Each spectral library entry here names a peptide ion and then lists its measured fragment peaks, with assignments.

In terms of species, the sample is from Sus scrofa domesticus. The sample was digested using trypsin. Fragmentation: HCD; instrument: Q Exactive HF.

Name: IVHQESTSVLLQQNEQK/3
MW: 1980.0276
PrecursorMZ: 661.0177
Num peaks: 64
147.113 80 y1+
234.145 81
244.094 80 internal NE
258.145 114 y2-NH3+
266.125 132 internal HQ
268.113 87
275.171 97 y2+
282.111 89
295.140 96
298.097 172
299.140 84
313.150 84
350.220 116 b3+
355.180 265
369.134 76
372.150 85 internal QNE
386.204 73 y3-H2O+
396.167 148
397.209 97
424.677 324
432.712 99 b8-H2O++
448.221 91
451.208 81
458.207 74
460.214 208
474.211 218
478.276 91 b4+
483.177 78
500.213 73 internal QQNE
518.258 203 y4+
541.747 102
555.743 99
563.211 169
607.321 155 b5+
612.299 182
628.303 97 y5-H2O+
629.292 182 y5-NH3+
646.317 226 y5+
676.301 111
691.341 103
694.351 104 b6+
709.352 999
756.365 130 y6-H2O+
757.350 366 y6-NH3+
774.376 326 y6+
777.393 103 b7-H2O+
795.401 90 b7+
846.410 214
848.337 104
852.419 78
864.421 463 b8-H2O+
870.428 92 y7-NH3+
872.416 200
882.430 236 b8+
887.458 484 y7+
919.420 74
947.416 188
963.491 461 b9-H2O+
981.499 239 b9+
1000.545 152 y8+
1035.489 89
1036.489 94
1094.591 222 b10+
1110.476 118
Confidence in the match: very strong

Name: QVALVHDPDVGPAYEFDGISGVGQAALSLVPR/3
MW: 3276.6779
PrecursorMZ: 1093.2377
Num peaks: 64
226.119 46 internal GPA
228.135 44 b2+
253.093 49 internal HD
255.145 67 y2-NH3+
272.172 588 y2+
293.113 68 internal YE
299.172 63 b3+
320.124 47 internal FDG
371.240 228 y3+
412.256 53 b4+
461.203 52 internal PAYE
484.324 89 y4+
518.225 74
536.292 44
564.241 48
571.358 320 y5+
606.312 44 b12-NH3++
631.365 41
641.334 52 b13-H2O++
641.834 54 b13-H2O++ isotope
648.385 52 b6+
650.340 54 b13++
650.840 75 b13++ isotope
684.445 173 y6+
685.457 46
745.399 106 b7-H2O+
746.387 174 b7-NH3+
755.478 251 y7+
763.412 115 b7+
780.318 75
826.517 253 y8+
847.430 43
947.438 41 b18-NH3++
954.576 152 y9+
957.471 52 b9-H2O+
958.466 109 b9-NH3+
975.491 75 b9+
994.576 42 y10-NH3+
1011.596 858 y10+
1056.544 58 b10-H2O+
1057.537 182 b10-NH3+
1074.558 228 b10+
1110.667 140 y11+
1113.568 51 b11-H2O+
1114.553 151 b11-NH3+
1131.578 162 b11+
1167.686 517 y12+
1237.711 42
1254.718 999 y13+
1282.649 105 b13-NH3+
1299.671 116 b13+
1367.809 60 y14+
1424.824 182 y15+
1445.713 54 b14-NH3+
1462.739 59 b14+
1463.723 73
1539.847 150 y16+
1574.765 72 b15-NH3+
1591.780 57 b15+
1686.926 85 y17+
1687.917 96 y17+ isotope
1815.937 45
1816.973 45
1837.833 42
Confidence in the match: very strong